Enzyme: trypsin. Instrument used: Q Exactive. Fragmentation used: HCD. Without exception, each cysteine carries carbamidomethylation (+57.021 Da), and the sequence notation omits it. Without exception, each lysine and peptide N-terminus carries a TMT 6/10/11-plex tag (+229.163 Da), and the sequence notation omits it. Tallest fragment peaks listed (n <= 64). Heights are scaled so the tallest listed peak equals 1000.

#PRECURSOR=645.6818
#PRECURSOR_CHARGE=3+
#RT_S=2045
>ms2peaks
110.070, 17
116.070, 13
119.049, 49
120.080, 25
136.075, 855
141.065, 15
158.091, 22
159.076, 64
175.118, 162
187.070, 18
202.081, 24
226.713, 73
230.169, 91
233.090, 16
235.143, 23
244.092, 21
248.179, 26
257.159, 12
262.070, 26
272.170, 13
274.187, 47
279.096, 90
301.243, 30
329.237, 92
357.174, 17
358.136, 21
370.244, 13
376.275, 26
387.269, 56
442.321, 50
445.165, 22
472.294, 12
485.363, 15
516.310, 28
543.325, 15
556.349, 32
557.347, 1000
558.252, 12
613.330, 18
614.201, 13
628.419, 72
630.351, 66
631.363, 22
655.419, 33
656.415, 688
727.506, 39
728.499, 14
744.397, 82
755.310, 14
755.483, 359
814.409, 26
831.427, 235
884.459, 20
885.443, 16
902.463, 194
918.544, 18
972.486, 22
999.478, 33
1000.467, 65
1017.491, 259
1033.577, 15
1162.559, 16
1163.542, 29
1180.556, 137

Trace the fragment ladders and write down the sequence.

The precursor has m/z 645.6818 and charge 3+, which gives a neutral mass of 1934.024 Da.

y ions, from the C-terminus, starting at water plus a proton (19.018):
y1 175.118: +156.100 = R
y2 274.187: +99.069 = V
y3 387.269: +113.082 = L/I
y4 516.310: +129.041 = E
y5 630.351: +114.041 = N
y6 744.397: +114.046 = N
y7 831.427: +87.030 = S
y8 902.463: +71.036 = A
y9 1017.491: +115.028 = tentatively D
y10 1180.556: +163.065 = Y
Spacing between the final y ion and MH+: 754.47 = an unread stretch

b-ion series, N-terminus onward, starting at 1.007 (a proton):
b1 329.237: +328.230 = V with the terminal +229.16
b2 442.321: +113.084 = L/I
b3 557.347: +115.026 = D
b4 656.415: +99.068 = V
b5 755.483: +99.068 = V
b6 918.544: +163.061 = Y
b7 1033.577: +115.033 = tentatively D

Partial sequence: VLDVVY(115.033 Da)ASNNELVR. Read L as L or I.

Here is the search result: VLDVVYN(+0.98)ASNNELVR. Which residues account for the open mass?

N(+0.98) accounts for the 115.033 gap (calc. 115.027).
The peptide's calculated mass is 1934.031 Da.

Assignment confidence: 99%
Assigned peaks: 175.118 = y1, 274.187 = y2, 387.269 = y3, 516.310 = y4, 630.351 = y5, 744.397 = y6, 831.427 = y7, 902.463 = y8, 1017.491 = y9, 1180.556 = y10, 329.237 = b1, 442.321 = b2, 557.347 = b3, 656.415 = b4, 755.483 = b5, 918.544 = b6, 1033.577 = b7, 158.091 = y1-NH3, 257.159 = y2-NH3, 370.244 = y3-NH3, 613.330 = y5-NH3, 814.409 = y7-NH3, 884.459 = y8-H2O, 885.443 = y8-NH3, 999.478 = y9-H2O, 1000.467 = y9-NH3, 301.243 = a1, 628.419 = a4, 141.065 = int. AS-H2O, 159.076 = int. AS, 187.070 = int. N(+0.98)A, 202.081 = int. SN, 244.092 = int. NE, 279.096 = int. YN(+0.98), 357.174 = int. NEL, 358.136 = int. NNE, 445.165 = int. SNNE, 136.075 = immonium Y, 230.169 = whole tag, 631.363 = y5 isotope